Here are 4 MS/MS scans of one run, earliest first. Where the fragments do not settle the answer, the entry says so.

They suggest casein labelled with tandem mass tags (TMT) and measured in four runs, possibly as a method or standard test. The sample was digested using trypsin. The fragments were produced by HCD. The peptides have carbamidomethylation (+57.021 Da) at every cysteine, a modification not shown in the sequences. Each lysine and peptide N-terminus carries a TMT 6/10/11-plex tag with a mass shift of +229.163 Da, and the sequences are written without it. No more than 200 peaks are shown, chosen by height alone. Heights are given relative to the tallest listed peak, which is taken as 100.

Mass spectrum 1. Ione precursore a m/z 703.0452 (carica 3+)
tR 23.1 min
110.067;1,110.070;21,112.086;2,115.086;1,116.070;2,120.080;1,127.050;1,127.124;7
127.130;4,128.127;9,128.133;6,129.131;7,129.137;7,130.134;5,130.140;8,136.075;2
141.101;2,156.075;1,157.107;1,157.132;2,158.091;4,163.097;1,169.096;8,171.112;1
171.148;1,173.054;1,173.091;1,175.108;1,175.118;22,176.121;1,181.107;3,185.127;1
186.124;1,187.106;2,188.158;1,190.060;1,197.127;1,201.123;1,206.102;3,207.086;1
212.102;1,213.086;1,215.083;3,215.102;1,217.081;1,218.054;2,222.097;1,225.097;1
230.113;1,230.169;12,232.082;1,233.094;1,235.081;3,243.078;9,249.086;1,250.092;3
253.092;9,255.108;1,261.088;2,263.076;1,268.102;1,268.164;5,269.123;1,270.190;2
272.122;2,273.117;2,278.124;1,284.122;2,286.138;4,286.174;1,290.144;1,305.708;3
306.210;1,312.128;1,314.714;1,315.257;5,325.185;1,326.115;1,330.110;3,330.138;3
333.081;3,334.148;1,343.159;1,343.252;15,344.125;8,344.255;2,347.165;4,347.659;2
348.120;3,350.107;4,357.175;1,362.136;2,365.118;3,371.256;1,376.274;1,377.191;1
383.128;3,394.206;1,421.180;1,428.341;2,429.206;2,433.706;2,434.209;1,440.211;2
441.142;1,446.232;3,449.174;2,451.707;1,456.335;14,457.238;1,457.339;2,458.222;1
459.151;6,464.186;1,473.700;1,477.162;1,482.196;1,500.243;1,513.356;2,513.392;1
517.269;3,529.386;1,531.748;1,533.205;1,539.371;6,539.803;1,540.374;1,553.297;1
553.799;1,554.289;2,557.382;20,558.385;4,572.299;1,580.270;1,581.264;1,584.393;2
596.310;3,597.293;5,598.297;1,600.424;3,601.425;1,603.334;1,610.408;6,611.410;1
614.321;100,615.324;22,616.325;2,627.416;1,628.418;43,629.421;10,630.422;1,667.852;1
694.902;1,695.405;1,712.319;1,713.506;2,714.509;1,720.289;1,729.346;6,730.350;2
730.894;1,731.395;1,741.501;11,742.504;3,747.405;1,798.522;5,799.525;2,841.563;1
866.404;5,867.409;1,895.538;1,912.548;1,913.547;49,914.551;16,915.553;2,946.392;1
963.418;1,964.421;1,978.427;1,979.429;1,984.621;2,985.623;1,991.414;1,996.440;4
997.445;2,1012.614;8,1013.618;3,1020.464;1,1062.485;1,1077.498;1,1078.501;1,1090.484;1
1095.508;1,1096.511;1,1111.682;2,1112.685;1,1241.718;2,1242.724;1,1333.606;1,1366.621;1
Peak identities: nothing assigned
Interpretation: unidentified

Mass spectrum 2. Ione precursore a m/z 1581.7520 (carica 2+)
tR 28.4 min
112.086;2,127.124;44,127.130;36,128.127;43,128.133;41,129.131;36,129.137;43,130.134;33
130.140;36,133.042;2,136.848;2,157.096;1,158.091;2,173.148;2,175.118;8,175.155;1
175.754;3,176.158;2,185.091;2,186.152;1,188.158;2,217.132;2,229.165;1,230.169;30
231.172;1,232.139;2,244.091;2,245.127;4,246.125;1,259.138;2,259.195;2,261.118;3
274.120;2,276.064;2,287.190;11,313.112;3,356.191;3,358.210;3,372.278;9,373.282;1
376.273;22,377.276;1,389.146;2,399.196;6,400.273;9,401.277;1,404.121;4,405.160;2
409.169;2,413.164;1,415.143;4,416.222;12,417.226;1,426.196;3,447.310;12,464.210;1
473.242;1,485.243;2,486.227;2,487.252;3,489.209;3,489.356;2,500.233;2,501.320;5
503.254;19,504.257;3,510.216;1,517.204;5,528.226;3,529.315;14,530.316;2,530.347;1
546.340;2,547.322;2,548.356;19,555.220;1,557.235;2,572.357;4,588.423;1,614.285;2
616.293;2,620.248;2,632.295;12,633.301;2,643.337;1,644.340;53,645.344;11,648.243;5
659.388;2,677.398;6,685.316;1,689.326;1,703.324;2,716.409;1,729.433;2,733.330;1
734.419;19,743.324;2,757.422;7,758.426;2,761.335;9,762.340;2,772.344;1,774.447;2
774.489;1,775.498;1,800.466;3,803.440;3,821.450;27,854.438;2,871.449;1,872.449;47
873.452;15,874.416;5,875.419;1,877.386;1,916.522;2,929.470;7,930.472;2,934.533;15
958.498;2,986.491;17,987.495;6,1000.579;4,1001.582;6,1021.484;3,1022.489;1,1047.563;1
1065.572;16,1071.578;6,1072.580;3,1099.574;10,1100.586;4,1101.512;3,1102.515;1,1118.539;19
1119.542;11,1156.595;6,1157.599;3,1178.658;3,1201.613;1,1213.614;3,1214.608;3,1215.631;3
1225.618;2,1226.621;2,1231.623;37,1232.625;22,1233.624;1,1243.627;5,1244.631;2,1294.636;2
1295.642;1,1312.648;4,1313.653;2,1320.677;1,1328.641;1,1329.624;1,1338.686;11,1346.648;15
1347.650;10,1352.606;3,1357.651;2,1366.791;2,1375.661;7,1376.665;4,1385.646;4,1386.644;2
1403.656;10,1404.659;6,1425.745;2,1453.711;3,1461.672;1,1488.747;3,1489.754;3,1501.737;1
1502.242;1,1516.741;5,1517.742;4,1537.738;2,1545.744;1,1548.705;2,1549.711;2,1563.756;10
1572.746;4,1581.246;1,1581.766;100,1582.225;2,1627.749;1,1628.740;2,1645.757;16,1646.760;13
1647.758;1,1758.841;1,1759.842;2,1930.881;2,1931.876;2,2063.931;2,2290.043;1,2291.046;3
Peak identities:
  112.086 immonium R-NH3
  127.124 reporter
  127.130 reporter
  128.127 reporter
  128.133 reporter
  129.131 reporter
  129.137 reporter
  130.134 reporter
  130.140 reporter
  133.042 immonium C(cam)
  157.096 internal-PS-CO
  158.091 y1-NH3+
  175.118 y1+
  185.091 internal-PS
  217.132 internal-PF-CO
  230.169 tag ion
  231.172 tag ion isotope
  232.139 y2+
  245.127 internal-PF
  246.125 internal-CI-CO
  259.195 a1+
  274.120 internal-CI
  287.190 b1+
  358.210 internal-LPF
  372.278 a2+
  373.282 a2+ isotope
  399.196 y4-NH3+
  400.273 b2+
  401.277 b2+ isotope
  415.143 internal-PSDD
  416.222 y4+
  417.226 y4+ isotope
  485.243 y5-H2O+
  486.227 y5-NH3+
  487.252 internal-PFLE
  501.320 a3+
  503.254 y5+
  504.257 y5+ isotope
  528.226 internal-PSDDL
  529.315 b3+
  530.316 b3+ isotope
  614.285 y6-H2O+
  616.293 internal-PFLEE
  632.295 y6+
  633.301 y6+ isotope
  644.340 b4+
  645.344 b4+ isotope
  703.324 internal-PFLEES
  729.433 a5+
  743.324 y7-H2O+
  757.422 b5+
  758.426 b5+ isotope
  761.335 y7+
  762.340 y7+ isotope
  854.438 b6-H2O+
  872.449 b6+
  873.452 b6+ isotope
  874.416 y8+
  875.419 y8+ isotope
  929.470 b7+
  930.472 b7+ isotope
  958.498 a8+
  986.491 b8+
  987.495 b8+ isotope
  1021.484 y9+
  1022.489 y9+ isotope
  1071.578 a9+
  1072.580 a9+ isotope
  1099.574 b9+
  1100.586 b9+ isotope
  1101.512 y10-NH3+
  1102.515 y10-NH3+ isotope
  1118.539 y10+
  1119.542 y10+ isotope
  1156.595 b10+
  1157.599 b10+ isotope
  1213.614 y11-H2O+
  1214.608 y11-H2O+ isotope
  1215.631 a11+
  1225.618 b11-H2O+
  1226.621 b11-H2O+ isotope
  1231.623 y11+
  1232.625 y11+ isotope
  1233.624 y11+ 2nd isotope
  1243.627 b11+
  1244.631 b11+ isotope
  1328.641 y12-H2O+
  1329.624 y12-NH3+
  1346.648 y12+
  1347.650 y12+ isotope
  1375.661 a12+
  1376.665 a12+ isotope
  1385.646 b12-H2O+
  1386.644 b12-H2O+ isotope
  1403.656 b12+
  1404.659 b12+ isotope
  1461.672 y13+
  1488.747 a13+
  1489.754 a13+ isotope
  1516.741 b13+
  1517.742 b13+ isotope
  1548.705 y14+
  1549.711 y14+ isotope
  1572.746 precursor-NH3++
  1581.246 precursor++
  1627.749 y15-H2O+
  1628.740 y15-NH3+
  1645.757 y15+
  1646.760 y15+ isotope
  1647.758 y15+ 2nd isotope
  1758.841 y16+
  1759.842 y16+ isotope
  1930.881 b17+
  1931.876 b17+ isotope
  2290.043 y22+
  2291.046 y22+ isotope
Interpretation: GLEDLDGGLGSCIPSDDLPFLEESPSGR picked at isotope +1
Match probability: 99%
Calculated mass: 3160.5073 Da
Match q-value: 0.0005

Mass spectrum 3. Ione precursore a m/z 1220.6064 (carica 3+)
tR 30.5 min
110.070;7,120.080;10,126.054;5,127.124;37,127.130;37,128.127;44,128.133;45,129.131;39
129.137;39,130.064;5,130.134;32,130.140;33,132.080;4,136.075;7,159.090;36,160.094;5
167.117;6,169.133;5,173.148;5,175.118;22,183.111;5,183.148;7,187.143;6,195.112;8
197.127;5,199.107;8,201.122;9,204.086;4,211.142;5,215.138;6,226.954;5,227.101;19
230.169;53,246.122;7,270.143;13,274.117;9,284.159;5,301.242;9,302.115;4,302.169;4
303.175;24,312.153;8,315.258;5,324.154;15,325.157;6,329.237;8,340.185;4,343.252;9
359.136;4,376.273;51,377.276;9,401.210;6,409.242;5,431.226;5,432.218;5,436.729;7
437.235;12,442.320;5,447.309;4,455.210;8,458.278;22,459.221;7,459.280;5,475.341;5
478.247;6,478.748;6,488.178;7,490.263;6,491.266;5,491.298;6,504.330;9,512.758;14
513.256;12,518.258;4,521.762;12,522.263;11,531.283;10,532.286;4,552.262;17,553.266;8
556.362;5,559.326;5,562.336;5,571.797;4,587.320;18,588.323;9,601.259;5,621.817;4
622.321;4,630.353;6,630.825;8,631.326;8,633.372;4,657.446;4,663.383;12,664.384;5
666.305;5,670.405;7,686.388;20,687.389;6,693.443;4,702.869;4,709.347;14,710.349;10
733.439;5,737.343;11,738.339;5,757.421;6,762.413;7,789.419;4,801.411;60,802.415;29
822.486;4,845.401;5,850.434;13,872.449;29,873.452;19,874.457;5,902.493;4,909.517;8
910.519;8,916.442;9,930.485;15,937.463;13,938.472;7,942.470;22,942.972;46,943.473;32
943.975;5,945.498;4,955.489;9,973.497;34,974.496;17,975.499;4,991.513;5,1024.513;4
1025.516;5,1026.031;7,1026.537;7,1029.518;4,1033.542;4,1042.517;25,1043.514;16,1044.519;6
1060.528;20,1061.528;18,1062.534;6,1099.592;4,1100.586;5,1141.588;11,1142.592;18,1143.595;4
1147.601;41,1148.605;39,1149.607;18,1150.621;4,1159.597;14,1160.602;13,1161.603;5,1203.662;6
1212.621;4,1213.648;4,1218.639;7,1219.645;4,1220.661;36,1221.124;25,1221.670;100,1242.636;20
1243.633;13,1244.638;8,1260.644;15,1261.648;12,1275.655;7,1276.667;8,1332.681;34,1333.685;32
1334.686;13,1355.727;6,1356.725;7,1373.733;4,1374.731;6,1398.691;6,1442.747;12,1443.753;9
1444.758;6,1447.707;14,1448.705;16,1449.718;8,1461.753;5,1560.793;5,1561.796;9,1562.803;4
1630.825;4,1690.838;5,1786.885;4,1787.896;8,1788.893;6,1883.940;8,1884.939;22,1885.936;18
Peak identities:
  127.124 reporter
  127.130 reporter
  128.127 reporter
  128.133 reporter
  129.131 reporter
  129.137 reporter
  130.134 reporter
  130.140 reporter
  136.075 immonium Y
  159.090 immonium W
  160.094 immonium W isotope
  167.117 internal-PP-CO
  175.118 y1+
  183.111 internal-VT-H2O
  183.148 internal-PL-CO
  187.143 internal-TI-CO
  195.112 internal-PP
  197.127 internal-TI-H2O
  199.107 internal-EP-CO
  201.122 internal-VT
  211.142 internal-PL
  215.138 internal-TI
  227.101 internal-EP
  230.169 tag ion
  246.122 internal-SW-CO
  274.117 internal-SW
  284.159 internal-TIS-H2O
  302.169 internal-TIS
  303.175 y2+
  315.258 a1+
  324.154 internal-EPP
  325.157 internal-EPP isotope
  340.185 internal-PEL
  343.252 b1+
  432.218 y3+
  437.235 internal-PPEL
  455.210 internal-PELD
  458.278 b2+
  459.280 b2+ isotope
  518.258 internal-PLSGY
  531.283 y4+
  532.286 y4+ isotope
  552.262 internal-PPELD
  553.266 internal-PPELD isotope
  559.326 a3+
  587.320 b3+
  588.323 b3+ isotope
  630.353 y5+
  686.388 b4+
  687.389 b4+ isotope
  801.411 b5+
  802.415 b5+ isotope
  850.434 y7+
  872.449 b6+
  873.452 b6+ isotope
  874.457 b6+ 2nd isotope
  937.463 y8+
  938.472 y8+ isotope
  942.470 y18++
  942.972 y18++ isotope
  943.473 y18++ 2nd isotope
  943.975 y18++ 3rd isotope
  945.498 a7+
  955.489 b7-H2O+
  973.497 b7+
  974.496 b7+ isotope
  975.499 b7+ 2nd isotope
  1042.517 b8-H2O+
  1043.514 b8-H2O+ isotope
  1044.519 b8-H2O+ 2nd isotope
  1060.528 b8+
  1061.528 b8+ isotope
  1062.534 b8+ 2nd isotope
  1141.588 b9-H2O+
  1142.592 b9-H2O+ isotope
  1143.595 b9-H2O+ 2nd isotope
  1147.601 y10+
  1148.605 y10+ isotope
  1149.607 y10+ 2nd isotope
  1159.597 b9+
  1160.602 b9+ isotope
  1161.603 b9+ 2nd isotope
  1218.639 y11+
  1219.645 y11+ isotope
  1242.636 b10-H2O+
  1243.633 b10-H2O+ isotope
  1244.638 b10-H2O+ 2nd isotope
  1260.644 b10+
  1261.648 b10+ isotope
  1275.655 y12+
  1276.667 y12+ isotope
  1332.681 y13+
  1333.685 y13+ isotope
  1334.686 y13+ 2nd isotope
  1355.727 b11-H2O+
  1356.725 b11-H2O+ isotope
  1373.733 b11+
  1374.731 b11+ isotope
  1442.747 b12-H2O+
  1443.753 b12-H2O+ isotope
  1444.758 b12-H2O+ 2nd isotope
  1447.707 y14+
  1448.705 y14+ isotope
  1449.718 y14+ 2nd isotope
  1560.793 y15+
  1561.796 y15+ isotope
  1562.803 y15+ 2nd isotope
  1786.885 y17+
  1787.896 y17+ isotope
  1788.893 y17+ 2nd isotope
  1883.940 y18+
  1884.939 y18+ isotope
  1885.936 y18+ 2nd isotope
Interpretation: IDEVDATSVTISWEPPELDGGAPLSGYVVEQR picked at isotope +1
Match probability: 99%
Calculated mass: 3657.8253 Da
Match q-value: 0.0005

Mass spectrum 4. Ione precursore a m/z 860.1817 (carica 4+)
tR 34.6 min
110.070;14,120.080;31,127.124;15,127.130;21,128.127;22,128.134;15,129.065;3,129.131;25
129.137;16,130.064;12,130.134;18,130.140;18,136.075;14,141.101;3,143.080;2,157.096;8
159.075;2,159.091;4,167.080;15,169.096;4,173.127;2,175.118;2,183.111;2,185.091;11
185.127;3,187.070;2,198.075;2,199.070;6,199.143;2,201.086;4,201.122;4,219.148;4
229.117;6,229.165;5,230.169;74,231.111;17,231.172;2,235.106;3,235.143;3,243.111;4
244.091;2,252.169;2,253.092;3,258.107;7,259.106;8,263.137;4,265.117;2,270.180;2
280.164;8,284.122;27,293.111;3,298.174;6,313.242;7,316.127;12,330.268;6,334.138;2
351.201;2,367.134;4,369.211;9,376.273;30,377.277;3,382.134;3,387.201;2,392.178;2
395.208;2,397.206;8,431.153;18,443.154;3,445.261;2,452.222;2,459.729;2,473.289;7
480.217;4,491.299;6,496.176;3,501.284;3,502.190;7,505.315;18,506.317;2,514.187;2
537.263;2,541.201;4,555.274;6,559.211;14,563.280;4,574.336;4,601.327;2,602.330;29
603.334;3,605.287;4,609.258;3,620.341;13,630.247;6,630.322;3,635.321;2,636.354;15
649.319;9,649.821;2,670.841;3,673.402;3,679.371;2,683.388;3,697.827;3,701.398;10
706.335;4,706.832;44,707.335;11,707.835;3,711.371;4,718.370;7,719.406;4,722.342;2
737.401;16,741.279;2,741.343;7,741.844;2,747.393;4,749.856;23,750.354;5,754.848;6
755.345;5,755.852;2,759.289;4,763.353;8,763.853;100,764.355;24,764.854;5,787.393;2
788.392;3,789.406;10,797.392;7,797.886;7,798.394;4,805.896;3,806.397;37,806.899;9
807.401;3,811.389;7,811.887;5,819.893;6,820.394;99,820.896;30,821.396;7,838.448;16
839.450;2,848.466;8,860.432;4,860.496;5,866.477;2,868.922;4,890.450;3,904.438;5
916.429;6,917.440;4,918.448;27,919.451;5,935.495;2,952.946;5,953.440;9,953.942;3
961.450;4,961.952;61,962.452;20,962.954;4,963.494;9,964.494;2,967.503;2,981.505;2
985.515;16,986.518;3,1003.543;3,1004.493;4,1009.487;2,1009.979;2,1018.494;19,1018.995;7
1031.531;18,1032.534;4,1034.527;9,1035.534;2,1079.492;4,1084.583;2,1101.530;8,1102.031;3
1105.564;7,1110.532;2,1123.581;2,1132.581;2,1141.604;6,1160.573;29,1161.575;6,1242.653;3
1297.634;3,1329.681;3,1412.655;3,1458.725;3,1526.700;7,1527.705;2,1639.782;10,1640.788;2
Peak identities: nothing assigned
Interpretation: no peptide assigned